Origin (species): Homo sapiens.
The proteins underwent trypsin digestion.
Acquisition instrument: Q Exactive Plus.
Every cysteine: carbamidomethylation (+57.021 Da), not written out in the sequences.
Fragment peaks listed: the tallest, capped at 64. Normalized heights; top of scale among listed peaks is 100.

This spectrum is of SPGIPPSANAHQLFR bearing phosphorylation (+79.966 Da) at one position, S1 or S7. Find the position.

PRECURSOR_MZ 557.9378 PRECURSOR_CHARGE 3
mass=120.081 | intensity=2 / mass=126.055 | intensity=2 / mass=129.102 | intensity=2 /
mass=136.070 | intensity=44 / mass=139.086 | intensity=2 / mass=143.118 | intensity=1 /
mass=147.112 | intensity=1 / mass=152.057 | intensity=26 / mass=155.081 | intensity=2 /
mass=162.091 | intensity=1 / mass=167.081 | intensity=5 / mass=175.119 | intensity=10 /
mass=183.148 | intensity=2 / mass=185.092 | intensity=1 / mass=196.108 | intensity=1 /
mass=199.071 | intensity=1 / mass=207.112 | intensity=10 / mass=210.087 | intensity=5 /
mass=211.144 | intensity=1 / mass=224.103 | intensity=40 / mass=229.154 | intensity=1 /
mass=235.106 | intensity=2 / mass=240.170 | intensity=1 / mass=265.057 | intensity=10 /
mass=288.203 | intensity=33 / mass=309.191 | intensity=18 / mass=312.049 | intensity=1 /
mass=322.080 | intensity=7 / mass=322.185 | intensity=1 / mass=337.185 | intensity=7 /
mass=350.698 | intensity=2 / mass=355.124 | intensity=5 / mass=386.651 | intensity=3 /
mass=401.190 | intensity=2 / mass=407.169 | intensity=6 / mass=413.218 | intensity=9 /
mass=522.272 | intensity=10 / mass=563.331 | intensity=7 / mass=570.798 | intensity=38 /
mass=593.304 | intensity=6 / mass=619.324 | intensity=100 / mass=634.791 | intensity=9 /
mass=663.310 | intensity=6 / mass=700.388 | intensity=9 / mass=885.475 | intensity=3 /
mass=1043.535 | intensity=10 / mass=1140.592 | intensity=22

For y10++ at 570.798, y11++ at 619.324 and y10 at 1140.592, S1 gives a match and placement on S7 gives none. The modified site is S1, giving S(ph)PGIPPSANAHQLFR.

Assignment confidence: 0.99
What each peak is: y1 = 175.119, y2 = 322.185, y4 = 563.331, y5 = 700.388, y5++ = 350.698, y7 = 885.475, y9 = 1043.535, y9++ = 522.272, y10 = 1140.592, y10++ = 570.798, y11++ = 619.324, b2 = 265.057, b3 = 322.080, b2-H3PO4 = 167.081, b3-H3PO4 = 224.103, b4-H3PO4 = 337.185, PG internal = 155.081, IP-CO internal = 183.148, PS internal = 185.092, IP internal = 211.144, immonium F = 120.081